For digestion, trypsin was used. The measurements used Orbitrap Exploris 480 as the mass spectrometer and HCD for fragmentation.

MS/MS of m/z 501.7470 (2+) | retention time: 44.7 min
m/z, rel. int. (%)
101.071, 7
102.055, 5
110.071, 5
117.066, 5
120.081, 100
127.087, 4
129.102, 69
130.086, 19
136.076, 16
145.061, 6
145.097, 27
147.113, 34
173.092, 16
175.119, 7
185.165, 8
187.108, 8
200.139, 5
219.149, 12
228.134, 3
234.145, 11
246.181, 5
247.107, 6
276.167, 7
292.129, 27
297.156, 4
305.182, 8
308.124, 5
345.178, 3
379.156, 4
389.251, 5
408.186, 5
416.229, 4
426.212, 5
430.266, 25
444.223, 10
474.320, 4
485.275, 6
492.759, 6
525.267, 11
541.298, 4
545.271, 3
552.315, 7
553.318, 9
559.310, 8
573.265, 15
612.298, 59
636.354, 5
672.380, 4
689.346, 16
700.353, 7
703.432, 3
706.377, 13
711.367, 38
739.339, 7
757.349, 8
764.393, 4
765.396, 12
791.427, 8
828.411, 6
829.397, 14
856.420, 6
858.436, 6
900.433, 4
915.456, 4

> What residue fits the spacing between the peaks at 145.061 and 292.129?
Gap: 147.068 | Match: phenylalanine (F) | Residue mass: 147.068

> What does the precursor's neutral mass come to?
Take the m/z, subtract 1.00728, multiply what remains by 2, and you get 1001.479 Da.

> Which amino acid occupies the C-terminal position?
It is lysine (K).

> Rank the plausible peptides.
SGFVSGYASK [confident]

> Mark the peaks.
120.08 immonium F
129.10 y1-H2O
612.30 y6
711.37 y7
147.11 y1
292.13 b3
130.09 y1-NH3
136.08 immonium Y
525.27 y5
234.15 y2
305.18 y3
187.11 int. VS
145.06 b2
858.44 y8
117.07 a2
308.12 int. SGY
915.46 y9